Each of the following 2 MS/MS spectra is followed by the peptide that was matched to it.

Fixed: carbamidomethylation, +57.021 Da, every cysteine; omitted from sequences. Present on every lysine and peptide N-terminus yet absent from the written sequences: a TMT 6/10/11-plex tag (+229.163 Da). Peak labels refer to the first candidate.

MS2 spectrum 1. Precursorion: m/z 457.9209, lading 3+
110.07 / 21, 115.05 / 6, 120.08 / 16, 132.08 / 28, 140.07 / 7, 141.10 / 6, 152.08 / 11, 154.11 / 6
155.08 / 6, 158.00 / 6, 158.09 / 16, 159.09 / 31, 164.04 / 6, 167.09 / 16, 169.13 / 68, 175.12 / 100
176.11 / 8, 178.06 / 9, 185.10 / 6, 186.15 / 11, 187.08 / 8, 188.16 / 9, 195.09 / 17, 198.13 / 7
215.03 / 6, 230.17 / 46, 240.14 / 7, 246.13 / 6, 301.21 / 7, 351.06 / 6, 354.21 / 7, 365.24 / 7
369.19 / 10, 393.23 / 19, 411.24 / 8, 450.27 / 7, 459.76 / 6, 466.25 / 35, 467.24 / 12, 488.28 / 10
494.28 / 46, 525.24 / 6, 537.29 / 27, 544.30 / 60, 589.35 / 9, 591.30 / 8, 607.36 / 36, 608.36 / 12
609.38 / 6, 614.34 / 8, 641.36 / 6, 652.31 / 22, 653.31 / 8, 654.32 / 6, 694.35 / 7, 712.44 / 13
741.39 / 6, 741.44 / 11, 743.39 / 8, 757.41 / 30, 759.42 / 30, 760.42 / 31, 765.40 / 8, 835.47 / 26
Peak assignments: 110.07 is Imm-H | 158.09 is y1-17 | 175.12 is y1 | 185.10 is y3(2+) | 230.17 is tag ion | 365.24 is a1 | 369.19 is y3 | 393.23 is b1 | 466.25 is y4 | 494.28 is b2 | 537.29 is y5 | 589.35 is b3-18 | 607.36 is b3 | 652.31 is y6 | 765.40 is y7 | 835.47 is b5
Match: YTIIDAPGHR
Match confidence: 0.99

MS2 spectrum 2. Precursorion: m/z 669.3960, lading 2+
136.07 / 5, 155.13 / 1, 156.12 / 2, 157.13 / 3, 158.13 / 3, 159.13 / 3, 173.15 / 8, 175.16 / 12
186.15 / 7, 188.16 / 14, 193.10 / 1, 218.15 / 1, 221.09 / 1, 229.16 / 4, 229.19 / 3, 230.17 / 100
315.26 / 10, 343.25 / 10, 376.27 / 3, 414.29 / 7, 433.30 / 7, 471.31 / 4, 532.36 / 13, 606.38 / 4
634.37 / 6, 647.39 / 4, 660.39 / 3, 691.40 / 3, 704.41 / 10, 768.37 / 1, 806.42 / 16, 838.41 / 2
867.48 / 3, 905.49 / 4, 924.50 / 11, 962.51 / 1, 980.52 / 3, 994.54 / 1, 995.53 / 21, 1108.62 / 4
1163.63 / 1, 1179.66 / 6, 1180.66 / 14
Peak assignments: 136.07 is Imm-Y | 193.10 is GY-28 internal | 221.09 is GY internal | 230.17 is tag ion | 315.26 is a1 | 343.25 is b1 | 376.27 is y1 | 414.29 is b2 | 433.30 is y2 | 471.31 is b3 | 532.36 is y3 | 606.38 is a4 | 634.37 is b4 | 647.39 is y4 | 660.39 is parent-18(2+) | 691.40 is b5 | 704.41 is y5 | 806.42 is b6 | 867.48 is y6 | 905.49 is b7 | 924.50 is y7 | 962.51 is b8 | 995.53 is y8
Match: IAGYGDVGK
Match confidence: 0.99

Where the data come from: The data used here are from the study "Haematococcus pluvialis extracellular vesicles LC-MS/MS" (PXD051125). Conditions of this sample: organism: Haematococcus pluvialis; material: extracellular vesicles from culture medium; treatment: high light (350 µmol/m2/s) and sodium acetate (45 mM) stress; extract: exosome protein extraction kit, tryptic peptides; method: TMT labelling, HPLC fractionation, LC-MS/MS. Proteolysis was carried out with trypsin.